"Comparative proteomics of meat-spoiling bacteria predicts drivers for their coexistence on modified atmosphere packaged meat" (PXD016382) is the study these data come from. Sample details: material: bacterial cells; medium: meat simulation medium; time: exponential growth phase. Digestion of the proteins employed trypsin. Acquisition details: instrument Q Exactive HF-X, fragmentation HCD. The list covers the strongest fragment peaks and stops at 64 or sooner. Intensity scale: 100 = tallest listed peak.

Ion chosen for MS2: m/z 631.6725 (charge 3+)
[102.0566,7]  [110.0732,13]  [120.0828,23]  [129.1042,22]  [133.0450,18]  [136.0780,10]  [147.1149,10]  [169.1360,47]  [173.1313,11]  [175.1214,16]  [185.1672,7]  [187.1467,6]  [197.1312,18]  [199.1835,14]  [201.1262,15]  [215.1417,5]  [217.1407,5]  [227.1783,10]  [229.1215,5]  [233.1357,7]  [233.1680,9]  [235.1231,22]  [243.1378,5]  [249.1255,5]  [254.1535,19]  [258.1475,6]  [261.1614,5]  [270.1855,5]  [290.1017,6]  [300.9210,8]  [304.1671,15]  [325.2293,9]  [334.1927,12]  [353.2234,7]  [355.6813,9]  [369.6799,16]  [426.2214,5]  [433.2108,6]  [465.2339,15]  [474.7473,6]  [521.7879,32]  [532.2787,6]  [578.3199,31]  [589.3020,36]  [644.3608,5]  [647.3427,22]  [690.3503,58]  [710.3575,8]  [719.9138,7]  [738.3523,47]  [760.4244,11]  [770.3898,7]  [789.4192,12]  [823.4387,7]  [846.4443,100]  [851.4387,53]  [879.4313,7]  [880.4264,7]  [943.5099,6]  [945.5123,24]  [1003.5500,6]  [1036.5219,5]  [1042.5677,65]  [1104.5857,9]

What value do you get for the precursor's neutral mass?
Evaluating 3 × (m/z − 1.00728) gives 1891.996 Da.

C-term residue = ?
R, arginine.

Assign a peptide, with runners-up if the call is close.
PHVMIC(cam)IPVGVTGVEER
Estimated probability: 0.99
Other candidates: none close

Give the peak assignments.
y8 at 846.4443, y10 at 1042.5677, y6 at 690.3503, b7 at 851.4387, b6 at 738.3523, internal PV-28 at 169.1360, y5 at 589.3020, y10^2 at 521.7879, b5 at 578.3199, y9 at 945.5123, b2 at 235.1231, internal PVG at 254.1535, internal PV at 197.1312, immonium C(cam) at 133.0450, y1 at 175.1214, b6^2 at 369.6799, b4 at 465.2339, y2 at 304.1671, internal VT at 201.1262, immonium H at 110.0732, y7 at 789.4192, b3 at 334.1927, internal VT-28 at 173.1313, b10 at 1104.5857, a6 at 710.3575, internal PVGV at 353.2234, a7 at 823.4387, immonium E at 102.0566, y4 at 532.2787, y3 at 433.2108, b8^2 at 474.7473, internal GVT at 258.1475, internal VE at 229.1215, b7^2 at 426.2214

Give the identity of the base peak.
The peak at m/z 846.4443 is y8: the last 8 residues (GVTGVEER), charge 1+.

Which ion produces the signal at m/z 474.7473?
The peak at m/z 474.7473 is assigned to b8^2, which represents the first 8 residues (PHVMICIP), charge 2+.